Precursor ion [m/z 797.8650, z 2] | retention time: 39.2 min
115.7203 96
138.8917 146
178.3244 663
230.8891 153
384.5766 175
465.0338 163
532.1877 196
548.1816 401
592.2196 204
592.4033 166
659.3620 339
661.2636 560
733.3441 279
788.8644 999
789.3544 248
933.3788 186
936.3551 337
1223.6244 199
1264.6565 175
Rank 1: EYAGERDDGAWIGR
Confidence: 60%
Other candidates: -
Labelled peaks: y6 at 659.3620, y13++ at 733.3441, p-H2O++ at 788.8644, p-NH3++ at 789.3544, b8 at 936.3551

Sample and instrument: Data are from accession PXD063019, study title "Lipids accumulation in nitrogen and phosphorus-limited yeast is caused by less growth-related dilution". Organisms in this study: Yarrowia lipolytica and Rhodotorula toruloides. Sample conditions: strain: IFO0880; material: cells; method: label-free data-dependent acquisition, Orbitrap Fusion Lumos. Proteins were subjected to digestion with trypsin. Fragmentation was done with HCD.